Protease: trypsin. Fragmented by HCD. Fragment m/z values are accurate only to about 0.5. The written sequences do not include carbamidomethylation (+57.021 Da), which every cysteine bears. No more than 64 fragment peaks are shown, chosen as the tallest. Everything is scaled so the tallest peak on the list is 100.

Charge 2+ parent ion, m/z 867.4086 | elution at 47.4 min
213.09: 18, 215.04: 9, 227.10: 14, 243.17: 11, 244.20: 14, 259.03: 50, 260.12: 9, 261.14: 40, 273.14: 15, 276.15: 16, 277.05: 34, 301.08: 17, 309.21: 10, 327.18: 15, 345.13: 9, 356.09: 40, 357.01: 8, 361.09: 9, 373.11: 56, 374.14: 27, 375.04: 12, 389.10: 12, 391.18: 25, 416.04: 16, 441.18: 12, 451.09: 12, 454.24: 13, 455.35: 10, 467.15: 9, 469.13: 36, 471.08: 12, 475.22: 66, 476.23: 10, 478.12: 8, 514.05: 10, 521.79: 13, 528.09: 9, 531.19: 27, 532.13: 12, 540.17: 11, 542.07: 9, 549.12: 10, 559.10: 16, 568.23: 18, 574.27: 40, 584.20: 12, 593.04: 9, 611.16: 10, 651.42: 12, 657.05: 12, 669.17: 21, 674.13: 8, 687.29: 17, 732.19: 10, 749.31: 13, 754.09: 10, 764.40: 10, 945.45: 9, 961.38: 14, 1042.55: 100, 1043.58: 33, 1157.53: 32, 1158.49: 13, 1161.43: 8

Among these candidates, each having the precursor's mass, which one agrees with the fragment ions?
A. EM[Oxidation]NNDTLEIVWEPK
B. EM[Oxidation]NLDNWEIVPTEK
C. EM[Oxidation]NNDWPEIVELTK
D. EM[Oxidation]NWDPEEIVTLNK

Final answer: D, EM[Oxidation]NWDPEEIVTLNK. Count of matched b and y ions: 6 for A, 4 for B, 4 for C and 11 for D.

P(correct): 0.99
What each peak is:
243.17 → y2-18
259.03 → b2-18
261.14 → y2
277.05 → b2
356.09 → y3-18
357.01 → y3-18+i
373.11 → b3-18
374.14 → y3
391.18 → b3
475.22 → y4
476.23 → y4+i
521.79 → y9^2
549.12 → a4
559.10 → b4-18
574.27 → y5
674.13 → b5-18
687.29 → y6
945.45 → y8
1042.55 → y9
1043.58 → y9+i
1157.53 → y10
1158.49 → y10+i